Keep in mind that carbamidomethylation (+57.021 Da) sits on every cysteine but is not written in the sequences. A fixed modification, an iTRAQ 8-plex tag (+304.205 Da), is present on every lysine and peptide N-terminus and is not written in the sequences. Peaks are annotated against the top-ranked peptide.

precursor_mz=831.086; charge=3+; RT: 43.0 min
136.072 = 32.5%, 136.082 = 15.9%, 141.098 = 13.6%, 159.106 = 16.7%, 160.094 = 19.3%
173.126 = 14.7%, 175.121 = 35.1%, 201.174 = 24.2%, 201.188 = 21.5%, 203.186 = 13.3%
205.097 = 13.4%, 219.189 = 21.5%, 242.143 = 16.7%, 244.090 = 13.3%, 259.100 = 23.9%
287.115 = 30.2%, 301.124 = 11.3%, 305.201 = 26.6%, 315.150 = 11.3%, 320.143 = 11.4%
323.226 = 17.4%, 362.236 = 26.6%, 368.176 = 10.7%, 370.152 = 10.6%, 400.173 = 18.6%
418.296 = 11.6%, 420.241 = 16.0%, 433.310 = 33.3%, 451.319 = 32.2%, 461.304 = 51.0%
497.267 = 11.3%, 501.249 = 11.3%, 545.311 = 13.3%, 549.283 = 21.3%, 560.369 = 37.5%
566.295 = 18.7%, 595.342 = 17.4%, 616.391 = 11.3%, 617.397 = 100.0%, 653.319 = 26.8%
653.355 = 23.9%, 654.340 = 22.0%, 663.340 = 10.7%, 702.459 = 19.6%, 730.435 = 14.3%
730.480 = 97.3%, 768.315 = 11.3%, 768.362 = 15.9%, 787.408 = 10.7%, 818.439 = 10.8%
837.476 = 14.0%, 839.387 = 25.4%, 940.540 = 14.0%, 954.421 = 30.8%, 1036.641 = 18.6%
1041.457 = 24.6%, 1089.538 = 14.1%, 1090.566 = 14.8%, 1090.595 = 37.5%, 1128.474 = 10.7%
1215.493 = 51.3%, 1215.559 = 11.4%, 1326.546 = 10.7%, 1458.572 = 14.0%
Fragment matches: y1 175.12; y4 566.30; y5 653.32; y6 768.36; y7 839.39; y8 954.42; y9 1041.46; y10 1128.47; y11 1215.49; y13 1458.57; b1 362.24; b2 461.30; b3 560.37; b4 617.40; b5 730.48; y12-H2O 1326.55; a2 433.31; internal FG 205.10
Potential peptides: {"GVVGLVFGNESSSDADSYVER": "confident"}
Calculated mass: 2490.2181 Da
Matched intensity: 44%
Bond coverage: 15 of 20
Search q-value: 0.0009
Neutral mass: 2490.236 Da

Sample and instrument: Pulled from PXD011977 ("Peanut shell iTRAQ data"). Taxonomy: Arachis hypogaea. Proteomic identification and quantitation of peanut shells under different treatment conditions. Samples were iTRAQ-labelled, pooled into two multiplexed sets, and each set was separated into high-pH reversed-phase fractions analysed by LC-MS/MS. The sample: run type: fraction series; material: shell; extract: high-pH reversed-phase peptide fraction; itraq channels: mixed treatment conditions. Cleavage enzyme: trypsin. Instrument of acquisition: TripleTOF 5600.